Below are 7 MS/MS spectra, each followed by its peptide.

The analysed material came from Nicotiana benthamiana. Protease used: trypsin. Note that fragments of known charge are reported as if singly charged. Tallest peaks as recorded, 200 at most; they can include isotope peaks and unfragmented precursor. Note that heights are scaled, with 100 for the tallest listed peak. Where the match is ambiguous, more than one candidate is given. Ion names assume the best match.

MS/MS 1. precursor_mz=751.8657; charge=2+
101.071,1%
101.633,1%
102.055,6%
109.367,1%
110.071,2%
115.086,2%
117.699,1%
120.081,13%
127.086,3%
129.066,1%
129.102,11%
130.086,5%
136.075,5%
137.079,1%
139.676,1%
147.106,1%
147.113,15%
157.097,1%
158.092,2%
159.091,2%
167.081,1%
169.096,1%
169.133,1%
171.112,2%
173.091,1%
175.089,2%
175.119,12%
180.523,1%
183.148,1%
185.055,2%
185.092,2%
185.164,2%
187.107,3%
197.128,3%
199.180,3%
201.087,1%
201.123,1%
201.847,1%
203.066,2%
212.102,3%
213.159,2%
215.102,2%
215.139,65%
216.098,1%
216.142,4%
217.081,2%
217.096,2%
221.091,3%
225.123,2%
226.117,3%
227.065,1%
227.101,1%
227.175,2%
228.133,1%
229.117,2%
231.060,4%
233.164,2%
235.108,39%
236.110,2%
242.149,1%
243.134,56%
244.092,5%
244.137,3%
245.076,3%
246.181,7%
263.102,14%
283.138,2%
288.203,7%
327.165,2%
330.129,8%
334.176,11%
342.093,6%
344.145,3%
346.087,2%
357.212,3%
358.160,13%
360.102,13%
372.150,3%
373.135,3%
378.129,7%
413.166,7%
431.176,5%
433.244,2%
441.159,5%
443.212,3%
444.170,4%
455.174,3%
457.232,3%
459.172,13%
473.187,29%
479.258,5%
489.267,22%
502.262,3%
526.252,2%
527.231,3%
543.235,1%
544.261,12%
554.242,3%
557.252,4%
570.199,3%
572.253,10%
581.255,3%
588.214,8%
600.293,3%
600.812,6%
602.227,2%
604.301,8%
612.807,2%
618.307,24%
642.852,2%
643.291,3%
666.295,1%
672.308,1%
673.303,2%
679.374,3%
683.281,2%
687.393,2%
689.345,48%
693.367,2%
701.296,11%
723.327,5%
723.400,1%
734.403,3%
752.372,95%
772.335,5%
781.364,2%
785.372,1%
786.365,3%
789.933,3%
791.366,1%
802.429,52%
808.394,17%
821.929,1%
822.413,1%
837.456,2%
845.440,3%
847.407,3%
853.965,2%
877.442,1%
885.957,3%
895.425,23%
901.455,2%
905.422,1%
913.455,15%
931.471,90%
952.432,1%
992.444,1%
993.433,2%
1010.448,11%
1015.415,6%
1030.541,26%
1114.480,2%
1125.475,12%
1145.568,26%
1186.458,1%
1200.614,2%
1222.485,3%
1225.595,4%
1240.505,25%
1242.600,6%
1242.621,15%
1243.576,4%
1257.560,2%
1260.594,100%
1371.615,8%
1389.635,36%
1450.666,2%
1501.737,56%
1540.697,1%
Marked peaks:
* 102.055 = imm. E
* 129.102 = y(1)-H2O
* 130.086 = y(1)-NH3
* 147.113 = y(1)
* 173.091 = int. AE-CO
* 187.107 = int. DV-CO
* 201.087 = int. AE
* 201.123 = int. VE-CO
* 203.066 = int. DD-CO
* 215.102 = int. DV
* 215.139 = a(2)
* 216.098 = int. EN-CO
* 216.142 = a(2) isotope
* 217.081 = int. ED-CO
* 225.123 = b(2)-H2O
* 227.065 = int. ED-H2O
* 229.117 = int. VE
* 231.060 = int. DD
* 243.134 = b(2)
* 244.092 = int. EN
* 244.137 = b(2) isotope
* 245.076 = int. ED
* 246.181 = y(2)
* 330.129 = int. DDV
* 342.093 = int. EDD-H2O
* 344.145 = int. DVE
* 357.212 = y(3)-H2O
* 358.160 = b(3)
* 360.102 = int. EDD
* 373.135 = int. ENE
* 443.212 = int. ELAE
* 444.170 = int. AENE
* 455.174 = b(4)-H2O
* 457.232 = y(8)-H2O++
* 459.172 = int. EDDV
* 473.187 = b(4)
* 489.267 = y(4)
* 544.261 = a(5)
* 554.242 = b(5)-H2O
* 572.253 = b(5)
* 600.293 = y(5)-H2O
* 618.307 = y(5)
* 673.303 = a(6)
* 683.281 = b(6)-H2O
* 689.345 = y(6)
* 701.296 = b(6)
* 802.429 = y(7)
* 913.455 = y(8)-H2O
* 931.471 = y(8)
* 1030.541 = y(9)
* 1145.568 = y(10)
* 1243.576 = y(11)-NH3
* 1260.594 = y(11)
* 1371.615 = y(12)-H2O
* 1389.635 = y(12)
Interpretation: IEDDVELAENEVK
Reliability: almost certain, 99%
Could also be: none
Monoisotopic mass: 1501.7148 Da; Share of listed intensity explained: 57%; Backbone bonds with an ion: 11 of 12; Protein match: Uncharacterized protein LOC107764891 isoform X1 (LOC107764891, A0A1S3XGY8)

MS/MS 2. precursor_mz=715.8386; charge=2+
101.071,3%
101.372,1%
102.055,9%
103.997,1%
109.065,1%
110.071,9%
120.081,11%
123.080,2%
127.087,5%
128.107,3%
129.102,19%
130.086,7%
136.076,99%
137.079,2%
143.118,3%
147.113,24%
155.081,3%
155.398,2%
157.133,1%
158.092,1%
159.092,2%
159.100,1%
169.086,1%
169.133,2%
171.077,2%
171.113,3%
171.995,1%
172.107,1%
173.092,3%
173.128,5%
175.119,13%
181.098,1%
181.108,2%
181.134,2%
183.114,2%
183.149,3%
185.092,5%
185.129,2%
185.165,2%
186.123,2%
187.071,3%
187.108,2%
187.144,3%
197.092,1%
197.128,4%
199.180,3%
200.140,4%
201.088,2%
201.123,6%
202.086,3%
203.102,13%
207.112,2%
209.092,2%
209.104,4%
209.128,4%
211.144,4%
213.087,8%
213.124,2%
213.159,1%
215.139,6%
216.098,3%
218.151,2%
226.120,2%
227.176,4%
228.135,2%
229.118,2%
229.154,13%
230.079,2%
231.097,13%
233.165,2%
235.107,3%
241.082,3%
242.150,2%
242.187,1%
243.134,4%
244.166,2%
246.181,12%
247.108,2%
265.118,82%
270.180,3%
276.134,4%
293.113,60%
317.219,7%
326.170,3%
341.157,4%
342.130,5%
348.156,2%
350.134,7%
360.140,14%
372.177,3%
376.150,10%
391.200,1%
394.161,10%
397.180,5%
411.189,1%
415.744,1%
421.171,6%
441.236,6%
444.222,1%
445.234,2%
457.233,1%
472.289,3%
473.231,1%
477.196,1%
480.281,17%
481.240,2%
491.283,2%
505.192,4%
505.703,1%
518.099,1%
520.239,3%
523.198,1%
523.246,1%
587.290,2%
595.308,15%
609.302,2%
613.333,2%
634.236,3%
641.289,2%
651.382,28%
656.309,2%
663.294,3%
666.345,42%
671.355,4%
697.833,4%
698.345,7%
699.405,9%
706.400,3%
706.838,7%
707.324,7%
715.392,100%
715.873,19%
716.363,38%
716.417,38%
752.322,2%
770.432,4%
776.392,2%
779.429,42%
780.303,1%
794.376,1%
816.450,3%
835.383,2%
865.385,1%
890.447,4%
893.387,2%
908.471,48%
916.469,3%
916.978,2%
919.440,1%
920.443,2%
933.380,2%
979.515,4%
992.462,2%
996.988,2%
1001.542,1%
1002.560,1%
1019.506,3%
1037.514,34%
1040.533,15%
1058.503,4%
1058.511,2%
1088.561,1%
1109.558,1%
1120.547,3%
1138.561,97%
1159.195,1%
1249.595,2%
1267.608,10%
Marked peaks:
* 102.055 = imm. E
* 129.102 = y(1)-H2O
* 130.086 = y(1)-NH3
* 136.076 = imm. Y
* 137.079 = imm. Y isotope
* 143.118 = int. AV-CO
* 147.113 = y(1)
* 157.133 = int. IA-CO
* 171.113 = int. AV
* 185.129 = int. IA
* 187.071 = int. AD
* 203.102 = int. ET-CO
* 207.112 = int. YA-CO
* 213.087 = int. ET-H2O
* 215.139 = int. EI-CO
* 229.154 = y(2)-NH3
* 231.097 = int. ET
* 235.107 = int. YA
* 243.134 = int. EI
* 246.181 = y(2)
* 265.118 = a(2)
* 293.113 = b(2)
* 317.219 = y(3)
* 342.130 = int. ETE-H2O
* 350.134 = int. ADY
* 360.140 = int. ETE
* 372.177 = int. EEI
* 376.150 = b(3)-H2O
* 394.161 = b(3)
* 421.171 = int. ADYA
* 480.281 = y(4)
* 505.192 = b(4)-H2O
* 523.198 = b(4)
* 595.308 = y(5)
* 634.236 = b(5)-H2O
* 666.345 = y(6)
* 706.838 = precursor-H2O++
* 707.324 = precursor-NH3++
* 779.429 = y(7)
* 908.471 = y(8)
* 933.380 = b(8)-H2O
* 1019.506 = y(9)-H2O
* 1037.514 = y(9)
* 1120.547 = y(10)-H2O
* 1138.561 = y(10)
* 1249.595 = y(11)-H2O
* 1267.608 = y(11)
Interpretation: YETEEIADYAVK
Reliability: almost certain, 99%
Could also be: none
Monoisotopic mass: 1429.6613 Da; Share of listed intensity explained: 59%; Backbone bonds with an ion: 11 of 11; Protein match: Splicing factor 3B subunit 4 isoform X1 (LOC107806640, A0A1S4BBX4)

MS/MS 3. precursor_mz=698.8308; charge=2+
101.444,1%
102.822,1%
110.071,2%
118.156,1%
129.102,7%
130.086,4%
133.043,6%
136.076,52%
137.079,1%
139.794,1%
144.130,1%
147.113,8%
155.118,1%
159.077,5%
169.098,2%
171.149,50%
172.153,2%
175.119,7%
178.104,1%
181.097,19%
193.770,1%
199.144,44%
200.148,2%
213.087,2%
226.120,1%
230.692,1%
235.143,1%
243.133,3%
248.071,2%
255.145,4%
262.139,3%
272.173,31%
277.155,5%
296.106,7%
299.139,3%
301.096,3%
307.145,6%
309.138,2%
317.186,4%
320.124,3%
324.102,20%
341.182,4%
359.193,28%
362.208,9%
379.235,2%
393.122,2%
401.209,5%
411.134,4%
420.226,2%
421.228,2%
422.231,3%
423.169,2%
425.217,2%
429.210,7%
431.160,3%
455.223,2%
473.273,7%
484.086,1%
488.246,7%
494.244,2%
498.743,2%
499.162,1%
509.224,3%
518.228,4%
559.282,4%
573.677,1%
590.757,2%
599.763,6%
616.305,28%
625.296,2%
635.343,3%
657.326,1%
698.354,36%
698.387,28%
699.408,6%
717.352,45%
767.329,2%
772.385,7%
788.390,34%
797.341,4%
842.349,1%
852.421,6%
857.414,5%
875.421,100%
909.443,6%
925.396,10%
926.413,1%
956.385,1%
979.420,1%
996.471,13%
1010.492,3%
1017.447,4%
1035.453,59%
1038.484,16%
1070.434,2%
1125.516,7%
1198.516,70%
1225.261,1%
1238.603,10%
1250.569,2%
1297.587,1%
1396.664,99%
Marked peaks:
* 133.043 = imm. C(cam)
* 136.076 = imm. Y
* 137.079 = imm. Y isotope
* 159.077 = int. SA
* 171.149 = a(2)
* 172.153 = a(2) isotope
* 175.119 = y(1)
* 199.144 = b(2)
* 200.148 = b(2) isotope
* 248.071 = int. C(+57.02)S
* 255.145 = y(2)-NH3
* 272.173 = y(2)
* 296.106 = int. YC(+57.02)-CO
* 324.102 = int. YC(+57.02)
* 362.208 = b(3)
* 393.122 = int. YC(+57.02)S-H2O
* 411.134 = int. YC(+57.02)S
* 423.169 = int. VYC(+57.02)
* 429.210 = y(9)-H2O++
* 488.246 = y(4)
* 509.224 = y(10)-H2O++
* 518.228 = y(10)++
* 559.282 = y(5)
* 590.757 = y(11)-H2O++
* 599.763 = y(11)++
* 616.305 = y(6)
* 717.352 = y(7)
* 788.390 = y(8)
* 857.414 = y(9)-H2O
* 875.421 = y(9)
* 1017.447 = y(10)-H2O
* 1035.453 = y(10)
* 1198.516 = y(11)
* 1297.587 = y(12)
Interpretation: VVYC(+57.02)SATGASEPR
Reliability: almost certain, 99%
Could also be: none
Monoisotopic mass: 1395.6453 Da; Share of listed intensity explained: 60%; Backbone bonds with an ion: 11 of 12

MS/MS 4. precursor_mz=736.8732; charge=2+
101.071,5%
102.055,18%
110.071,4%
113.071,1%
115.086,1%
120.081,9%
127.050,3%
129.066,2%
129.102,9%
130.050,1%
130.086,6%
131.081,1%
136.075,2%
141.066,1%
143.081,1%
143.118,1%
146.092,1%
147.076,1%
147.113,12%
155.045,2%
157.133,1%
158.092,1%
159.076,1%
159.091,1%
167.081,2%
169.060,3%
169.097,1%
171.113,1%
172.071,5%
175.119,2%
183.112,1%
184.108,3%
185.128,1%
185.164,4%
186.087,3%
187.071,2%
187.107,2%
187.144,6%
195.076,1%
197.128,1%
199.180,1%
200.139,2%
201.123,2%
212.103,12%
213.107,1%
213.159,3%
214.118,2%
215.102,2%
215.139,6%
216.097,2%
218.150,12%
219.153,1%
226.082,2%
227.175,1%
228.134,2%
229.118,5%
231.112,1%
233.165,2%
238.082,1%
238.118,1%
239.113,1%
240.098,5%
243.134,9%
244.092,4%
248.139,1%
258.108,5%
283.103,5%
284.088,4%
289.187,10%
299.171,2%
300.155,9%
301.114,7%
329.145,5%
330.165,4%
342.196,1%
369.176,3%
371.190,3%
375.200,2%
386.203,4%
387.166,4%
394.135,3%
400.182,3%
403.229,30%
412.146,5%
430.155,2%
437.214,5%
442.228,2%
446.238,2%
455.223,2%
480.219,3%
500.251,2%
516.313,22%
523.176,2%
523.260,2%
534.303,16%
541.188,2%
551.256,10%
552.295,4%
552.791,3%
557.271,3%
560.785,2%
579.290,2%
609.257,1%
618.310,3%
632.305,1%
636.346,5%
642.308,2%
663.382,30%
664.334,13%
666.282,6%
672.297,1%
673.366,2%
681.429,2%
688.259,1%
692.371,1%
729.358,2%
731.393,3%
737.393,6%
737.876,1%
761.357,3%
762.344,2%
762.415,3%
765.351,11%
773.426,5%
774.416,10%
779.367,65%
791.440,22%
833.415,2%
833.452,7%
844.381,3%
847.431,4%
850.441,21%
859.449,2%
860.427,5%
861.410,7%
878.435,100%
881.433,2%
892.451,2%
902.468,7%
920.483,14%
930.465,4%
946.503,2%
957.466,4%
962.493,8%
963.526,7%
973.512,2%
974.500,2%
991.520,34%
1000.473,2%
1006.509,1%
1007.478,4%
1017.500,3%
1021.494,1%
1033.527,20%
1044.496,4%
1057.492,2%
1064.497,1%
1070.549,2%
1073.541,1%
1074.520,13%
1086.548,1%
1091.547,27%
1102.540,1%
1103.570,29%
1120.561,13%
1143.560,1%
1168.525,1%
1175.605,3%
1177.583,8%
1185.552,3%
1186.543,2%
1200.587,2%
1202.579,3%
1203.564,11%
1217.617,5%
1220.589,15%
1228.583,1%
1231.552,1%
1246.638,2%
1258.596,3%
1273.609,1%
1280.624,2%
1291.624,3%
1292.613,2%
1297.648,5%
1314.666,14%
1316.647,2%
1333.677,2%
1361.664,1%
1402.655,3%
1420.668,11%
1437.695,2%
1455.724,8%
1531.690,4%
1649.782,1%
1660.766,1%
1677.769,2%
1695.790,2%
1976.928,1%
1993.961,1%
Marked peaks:
* 101.071 = imm. Q
* 120.081 = imm. F
* 129.102 = y(1)-H2O
* 130.086 = y(1)-NH3
* 131.081 = a(2)
* 141.066 = b(2)-H2O
* 147.113 = y(1)
* 159.076 = b(2)
* 228.134 = a(3)
* 238.118 = b(3)-H2O
* 552.295 = y(9)++
* 618.310 = y(5)
* 731.393 = y(6)
* 859.449 = y(7)
* 1086.548 = y(9)-NH3
* 1103.570 = y(9)
* 1200.587 = y(10)-NH3
* 1217.617 = y(10)
* 1297.648 = y(11)-NH3
* 1314.666 = y(11)
Interpretation: GTPNPFQLDQLDK
Reliability: highly likely, 90%
Could also be: none
Monoisotopic mass: 1471.7307 Da; Share of listed intensity explained: 11%; Backbone bonds with an ion: 7 of 12

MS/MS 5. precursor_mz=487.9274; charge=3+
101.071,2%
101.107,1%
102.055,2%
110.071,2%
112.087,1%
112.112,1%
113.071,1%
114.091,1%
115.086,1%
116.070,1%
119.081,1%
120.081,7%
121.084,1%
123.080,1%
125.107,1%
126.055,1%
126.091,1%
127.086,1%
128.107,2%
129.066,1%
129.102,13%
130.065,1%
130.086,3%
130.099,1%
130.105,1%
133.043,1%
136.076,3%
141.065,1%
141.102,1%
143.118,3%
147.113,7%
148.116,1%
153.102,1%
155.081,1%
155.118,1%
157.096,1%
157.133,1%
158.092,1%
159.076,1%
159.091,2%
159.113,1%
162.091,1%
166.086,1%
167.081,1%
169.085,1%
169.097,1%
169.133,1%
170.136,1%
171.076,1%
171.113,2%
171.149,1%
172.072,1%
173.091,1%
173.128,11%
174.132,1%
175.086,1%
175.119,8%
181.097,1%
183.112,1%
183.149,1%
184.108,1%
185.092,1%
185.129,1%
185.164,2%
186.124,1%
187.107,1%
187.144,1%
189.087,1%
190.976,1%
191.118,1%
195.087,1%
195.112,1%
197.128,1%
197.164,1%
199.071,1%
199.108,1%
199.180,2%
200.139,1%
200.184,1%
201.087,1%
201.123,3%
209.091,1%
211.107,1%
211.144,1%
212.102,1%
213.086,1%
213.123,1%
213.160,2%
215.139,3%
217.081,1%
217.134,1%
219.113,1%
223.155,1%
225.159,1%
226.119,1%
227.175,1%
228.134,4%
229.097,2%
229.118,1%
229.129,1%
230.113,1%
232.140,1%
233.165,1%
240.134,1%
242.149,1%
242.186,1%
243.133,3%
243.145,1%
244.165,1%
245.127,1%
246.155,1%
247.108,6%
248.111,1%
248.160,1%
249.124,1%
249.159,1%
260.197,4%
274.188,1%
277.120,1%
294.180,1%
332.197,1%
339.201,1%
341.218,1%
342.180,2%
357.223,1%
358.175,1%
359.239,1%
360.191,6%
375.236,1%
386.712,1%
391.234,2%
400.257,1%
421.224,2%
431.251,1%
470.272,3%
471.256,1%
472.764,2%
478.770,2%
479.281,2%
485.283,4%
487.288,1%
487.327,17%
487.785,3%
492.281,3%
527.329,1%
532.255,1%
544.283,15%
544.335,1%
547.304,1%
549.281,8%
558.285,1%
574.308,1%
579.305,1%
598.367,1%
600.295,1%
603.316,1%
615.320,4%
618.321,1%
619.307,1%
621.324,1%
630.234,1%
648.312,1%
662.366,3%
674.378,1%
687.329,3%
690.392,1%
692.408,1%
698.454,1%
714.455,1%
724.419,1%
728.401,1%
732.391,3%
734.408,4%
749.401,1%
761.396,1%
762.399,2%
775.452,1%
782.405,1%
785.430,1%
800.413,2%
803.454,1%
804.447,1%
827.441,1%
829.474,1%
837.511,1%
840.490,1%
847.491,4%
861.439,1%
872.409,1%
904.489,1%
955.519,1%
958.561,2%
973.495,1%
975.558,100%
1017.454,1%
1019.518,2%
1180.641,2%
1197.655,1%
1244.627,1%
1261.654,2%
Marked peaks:
* 101.071 = imm. Q
* 101.107 = imm. K
* 102.055 = imm. E
* 112.087 = imm. R-NH3
* 158.092 = y(1)-NH3
* 173.128 = a(2)
* 174.132 = a(2) isotope
* 175.119 = y(1)
* 183.112 = b(2)-H2O
* 201.123 = b(2)
* 274.188 = y(2)
* 357.223 = y(3)-CH4SO
* 421.224 = y(3)
* 485.283 = y(4)-CH4SO
* 532.255 = y(4)-NH3
* 549.281 = y(4)
* 558.285 = b(5)
* 574.308 = y(9)++
* 598.367 = y(5)-CH4SO
* 662.366 = y(5)
* 687.329 = b(6)
* 775.452 = y(6)
* 782.405 = b(7)-H2O
* 800.413 = b(7)
* 840.490 = y(7)-CH4SO
* 904.489 = y(7)
* 955.519 = y(8)-CH4SO
* 1019.518 = y(8)
* 1197.655 = y(10)-CH4SO
* 1244.627 = y(10)-NH3
* 1261.654 = y(10)
Interpretation: TVNKDELLQM(+15.99)VR
Reliability: almost certain, 99%
Could also be: none
Monoisotopic mass: 1460.7657 Da; Share of listed intensity explained: 17%; Backbone bonds with an ion: 10 of 11

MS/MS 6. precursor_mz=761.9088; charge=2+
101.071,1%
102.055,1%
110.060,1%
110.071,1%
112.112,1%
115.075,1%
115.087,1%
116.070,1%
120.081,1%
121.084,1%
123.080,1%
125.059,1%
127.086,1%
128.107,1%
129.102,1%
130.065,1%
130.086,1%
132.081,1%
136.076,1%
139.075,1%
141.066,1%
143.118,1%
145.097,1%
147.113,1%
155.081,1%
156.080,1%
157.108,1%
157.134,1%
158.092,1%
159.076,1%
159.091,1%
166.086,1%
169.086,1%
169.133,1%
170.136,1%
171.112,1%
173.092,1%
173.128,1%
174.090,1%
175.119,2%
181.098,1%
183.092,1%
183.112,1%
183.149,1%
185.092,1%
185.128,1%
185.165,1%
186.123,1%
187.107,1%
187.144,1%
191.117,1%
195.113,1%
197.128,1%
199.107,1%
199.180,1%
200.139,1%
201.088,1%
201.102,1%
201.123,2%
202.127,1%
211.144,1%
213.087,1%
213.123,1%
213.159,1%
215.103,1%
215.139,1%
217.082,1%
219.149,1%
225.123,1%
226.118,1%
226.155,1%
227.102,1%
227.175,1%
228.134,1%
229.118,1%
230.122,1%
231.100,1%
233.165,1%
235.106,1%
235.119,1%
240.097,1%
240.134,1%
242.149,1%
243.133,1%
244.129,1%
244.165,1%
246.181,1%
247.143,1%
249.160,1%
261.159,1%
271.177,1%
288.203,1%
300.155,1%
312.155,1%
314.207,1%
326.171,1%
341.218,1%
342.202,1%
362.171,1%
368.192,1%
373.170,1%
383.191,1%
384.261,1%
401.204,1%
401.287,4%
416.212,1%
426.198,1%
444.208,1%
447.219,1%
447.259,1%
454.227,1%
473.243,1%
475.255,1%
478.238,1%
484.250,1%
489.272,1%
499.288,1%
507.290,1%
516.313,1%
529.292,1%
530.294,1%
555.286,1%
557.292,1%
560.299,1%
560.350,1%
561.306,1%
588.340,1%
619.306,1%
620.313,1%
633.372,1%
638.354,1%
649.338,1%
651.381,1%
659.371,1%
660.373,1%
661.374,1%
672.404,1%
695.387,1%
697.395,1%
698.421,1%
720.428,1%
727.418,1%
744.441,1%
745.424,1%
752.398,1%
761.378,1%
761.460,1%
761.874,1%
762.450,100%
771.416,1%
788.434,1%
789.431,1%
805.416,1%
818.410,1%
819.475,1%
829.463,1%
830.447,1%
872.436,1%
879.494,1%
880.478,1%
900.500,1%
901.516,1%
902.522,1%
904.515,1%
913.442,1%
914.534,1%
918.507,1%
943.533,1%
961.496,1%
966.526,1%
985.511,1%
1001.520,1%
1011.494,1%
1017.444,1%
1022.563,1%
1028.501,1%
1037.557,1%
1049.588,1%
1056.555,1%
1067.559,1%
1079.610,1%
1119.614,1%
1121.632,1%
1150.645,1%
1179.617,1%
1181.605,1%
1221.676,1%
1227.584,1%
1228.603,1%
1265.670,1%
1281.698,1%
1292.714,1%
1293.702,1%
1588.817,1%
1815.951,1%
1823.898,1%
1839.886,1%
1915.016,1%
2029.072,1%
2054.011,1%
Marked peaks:
* 136.076 = imm. Y
* 157.108 = y(1)-H2O
* 158.092 = y(1)-NH3
* 175.119 = y(1)
* 240.134 = b(3)-H2O
* 271.177 = y(2)-NH3
* 288.203 = y(2)
* 300.155 = int. LDA
* 314.207 = int. SIL
* 373.170 = b(4)
* 384.261 = y(3)-NH3
* 401.287 = y(3)
* 416.212 = a(5)
* 426.198 = b(5)-H2O
* 444.208 = b(5)
* 475.255 = y(8)-NH3++
* 557.292 = b(6)
* 633.372 = y(5)-H2O
* 651.381 = y(5)
* 872.436 = b(9)
* 879.494 = y(7)
* 966.526 = y(8)
* 1079.610 = y(9)
* 1150.645 = y(10)
* 1265.670 = y(11)
Interpretation: SGLDAISDIYSILR
Reliability: almost certain, 99%
Could also be: none
Monoisotopic mass: 1521.8039 Da; Share of listed intensity explained: 9%; Backbone bonds with an ion: 9 of 13

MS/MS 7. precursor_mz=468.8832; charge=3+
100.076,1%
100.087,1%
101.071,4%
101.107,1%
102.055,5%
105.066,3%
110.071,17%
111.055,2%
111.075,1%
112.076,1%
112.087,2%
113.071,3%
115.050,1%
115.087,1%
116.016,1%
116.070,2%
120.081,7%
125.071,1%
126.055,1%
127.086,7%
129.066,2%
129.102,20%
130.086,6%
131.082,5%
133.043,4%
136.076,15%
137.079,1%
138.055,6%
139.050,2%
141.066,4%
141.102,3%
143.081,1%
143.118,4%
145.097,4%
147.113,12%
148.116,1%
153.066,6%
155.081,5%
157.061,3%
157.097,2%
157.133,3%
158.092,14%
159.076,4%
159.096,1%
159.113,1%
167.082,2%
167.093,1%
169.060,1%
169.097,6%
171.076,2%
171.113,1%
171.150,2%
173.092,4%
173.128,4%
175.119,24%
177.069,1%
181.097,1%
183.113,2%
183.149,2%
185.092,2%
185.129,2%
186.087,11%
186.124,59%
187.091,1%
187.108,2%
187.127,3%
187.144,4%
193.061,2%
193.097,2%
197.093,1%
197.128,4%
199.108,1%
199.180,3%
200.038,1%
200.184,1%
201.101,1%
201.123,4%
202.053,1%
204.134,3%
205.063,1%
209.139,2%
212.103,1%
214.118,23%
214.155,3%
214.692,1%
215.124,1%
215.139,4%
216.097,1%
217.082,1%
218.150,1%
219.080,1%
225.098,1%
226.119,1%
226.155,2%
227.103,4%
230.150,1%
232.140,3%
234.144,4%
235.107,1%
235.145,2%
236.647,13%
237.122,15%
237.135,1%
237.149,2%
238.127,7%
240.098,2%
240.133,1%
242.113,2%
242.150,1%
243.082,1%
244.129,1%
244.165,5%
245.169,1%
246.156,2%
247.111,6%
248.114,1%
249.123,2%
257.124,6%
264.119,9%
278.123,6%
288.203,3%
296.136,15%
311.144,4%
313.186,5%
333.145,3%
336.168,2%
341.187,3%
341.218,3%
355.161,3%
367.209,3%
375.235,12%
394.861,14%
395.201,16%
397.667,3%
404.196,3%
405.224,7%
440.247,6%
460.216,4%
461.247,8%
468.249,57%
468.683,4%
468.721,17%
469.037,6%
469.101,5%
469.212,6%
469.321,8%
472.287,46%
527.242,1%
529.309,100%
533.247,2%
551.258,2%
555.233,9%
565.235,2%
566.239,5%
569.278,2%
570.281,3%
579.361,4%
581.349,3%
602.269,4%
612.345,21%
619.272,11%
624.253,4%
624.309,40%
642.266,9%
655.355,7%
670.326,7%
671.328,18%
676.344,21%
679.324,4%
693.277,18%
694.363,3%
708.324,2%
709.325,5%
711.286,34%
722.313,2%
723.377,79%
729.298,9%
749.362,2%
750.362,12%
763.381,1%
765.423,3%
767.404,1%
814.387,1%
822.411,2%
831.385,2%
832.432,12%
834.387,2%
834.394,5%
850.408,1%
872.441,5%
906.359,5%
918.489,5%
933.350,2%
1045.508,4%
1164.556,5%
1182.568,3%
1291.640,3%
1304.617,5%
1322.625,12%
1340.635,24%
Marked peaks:
* 110.071 = imm. H
* 111.075 = imm. H isotope
* 112.087 = imm. R-NH3
* 131.082 = a(2)
* 133.043 = imm. C(cam)
* 141.066 = b(2)-H2O
* 158.092 = y(1)-NH3
* 159.076 = b(2)
* 159.096 = y(1)-NH3 isotope
* 175.119 = y(1)
* 236.647 = y(4)++
* 237.149 = y(4)++ isotope
* 242.113 = int. GPS
* 278.123 = b(5)++
* 288.203 = y(2)
* 296.136 = b(3)
* 367.209 = a(4)
* 375.235 = y(3)
* 395.201 = b(4)
* 472.287 = y(4)
* 527.242 = a(5)
* 529.309 = y(5)
* 555.233 = b(5)
* 612.345 = y(6)-CH4SO
* 624.253 = b(6)-H2O
* 642.266 = b(6)
* 676.344 = y(6)
* 711.286 = b(7)-H2O
* 729.298 = b(7)
* 763.381 = y(7)
* 850.408 = y(8)
* 933.350 = b(9)
* 1045.508 = y(10)-CH4SO
* 1182.568 = y(11)-CH4SO
Interpretation: SAHVC(+57.02)SSM(+15.99)GPSIR
Reliability: almost certain, 99%
Could also be: none
Monoisotopic mass: 1403.6286 Da; Share of listed intensity explained: 32%; Backbone bonds with an ion: 11 of 12